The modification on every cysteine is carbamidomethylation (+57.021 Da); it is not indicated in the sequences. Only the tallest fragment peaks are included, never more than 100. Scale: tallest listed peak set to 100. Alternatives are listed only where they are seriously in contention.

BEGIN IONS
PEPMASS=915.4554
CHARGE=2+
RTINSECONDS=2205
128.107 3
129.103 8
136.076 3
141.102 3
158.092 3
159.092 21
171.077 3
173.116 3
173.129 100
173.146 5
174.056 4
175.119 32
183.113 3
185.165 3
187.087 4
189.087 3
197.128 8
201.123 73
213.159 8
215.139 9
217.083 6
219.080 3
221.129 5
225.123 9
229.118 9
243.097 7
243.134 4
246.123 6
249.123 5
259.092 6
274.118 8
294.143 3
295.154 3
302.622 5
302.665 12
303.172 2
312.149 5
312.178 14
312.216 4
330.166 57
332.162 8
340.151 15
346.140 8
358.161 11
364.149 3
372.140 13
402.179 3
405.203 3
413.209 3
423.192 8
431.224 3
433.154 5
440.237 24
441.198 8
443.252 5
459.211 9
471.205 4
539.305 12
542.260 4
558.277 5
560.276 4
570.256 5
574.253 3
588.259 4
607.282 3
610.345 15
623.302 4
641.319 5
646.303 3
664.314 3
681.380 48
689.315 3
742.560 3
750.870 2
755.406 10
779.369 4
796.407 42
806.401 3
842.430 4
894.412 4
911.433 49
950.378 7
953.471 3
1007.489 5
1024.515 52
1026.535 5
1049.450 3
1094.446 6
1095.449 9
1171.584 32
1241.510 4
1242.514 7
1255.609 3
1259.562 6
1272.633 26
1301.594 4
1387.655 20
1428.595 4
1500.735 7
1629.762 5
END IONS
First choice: TVELDTFLDDAAVQHR
Confidence: near certain, 99%
Runners-up: none
Modified residues: none | Elemental formula: C79H124N22O28 | Calculated mass: 1828.8955 Da | Error: +0.4 ppm | Matched intensity: 70% | Backbone bonds with an ion: 14 of 15 | Neutral mass: 1828.896 Da | Residues the ladder does not order: T1-V2
Assigned peaks: 158.09 = y1-NH3, 173.13 = a2, 175.12 = y1, 183.11 = b2-H2O, 189.09 = internal-DT-CO, 201.12 = b2, 215.14 = internal-EL-CO, 217.08 = internal-DT, 221.13 = internal-TF-CO, 225.12 = internal-EL-H2O, 229.12 = internal-VE, 243.13 = internal-EL, 249.12 = internal-TF, 295.15 = y2-NH3, 312.18 = y2, 330.17 = b3, 340.15 = internal-ELD-H2O, 346.14 = internal-DTF-H2O, 358.16 = internal-ELD, 364.15 = internal-DTF, 440.24 = y3, 443.25 = b4, 459.21 = internal-ELDT, 539.31 = y4, 558.28 = b5, 610.35 = y5, 641.32 = b6-H2O, 681.38 = y6, 750.87 = y13^2, 796.41 = y7, 806.40 = b7, 894.41 = y8-NH3, 911.43 = y8, 1007.49 = y9-NH3, 1024.52 = y9, 1171.58 = y10, 1255.61 = y11-NH3, 1272.63 = y11, 1387.66 = y12, 1500.74 = y13

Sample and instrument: The sample comes from Echinococcus multilocularis. Experimental condition: material: metacestode vesicle tissue; method: nanoLC C18, Q Exactive, data-dependent label-free. The protease used was trypsin. Fragmentation type: HCD.